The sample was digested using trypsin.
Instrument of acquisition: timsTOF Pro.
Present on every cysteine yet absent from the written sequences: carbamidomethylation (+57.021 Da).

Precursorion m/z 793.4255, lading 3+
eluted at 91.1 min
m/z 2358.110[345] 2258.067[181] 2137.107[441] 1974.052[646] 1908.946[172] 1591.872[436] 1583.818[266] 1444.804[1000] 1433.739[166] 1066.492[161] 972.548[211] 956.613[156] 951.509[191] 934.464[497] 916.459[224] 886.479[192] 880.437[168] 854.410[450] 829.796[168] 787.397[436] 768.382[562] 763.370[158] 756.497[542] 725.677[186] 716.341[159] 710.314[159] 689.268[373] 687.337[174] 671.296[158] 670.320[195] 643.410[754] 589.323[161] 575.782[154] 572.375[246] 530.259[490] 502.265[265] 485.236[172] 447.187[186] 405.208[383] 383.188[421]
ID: QLYPADVFPEDFSILATVKPK
Estimated probability: 90%
Modifications: none; Calculated mass: 2377.2569 Da; Precursor error: -1.0 ppm; Share of listed intensity explained: 58%; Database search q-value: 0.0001; Residues whose order the peaks leave open: Q1-L2, A5-V7, P9-F12, S13-I14, T17-K21
Peak identities: y(13) = 1444.80; y(6) = 643.41; y(18) = 1974.05; y(7) = 756.50; b(8) = 934.46; int PADVF = 530.26; y(19) = 2137.11; b(7) = 787.40; y(14) = 1591.87; b(3) = 405.21; b(4) = 502.27; y(5) = 572.38; b(8)-H2O = 916.46; b(6)-H2O = 670.32; int YPAD = 447.19; b(4)-NH3 = 485.24; b(6)-NH3 = 671.30; y(9) = 956.61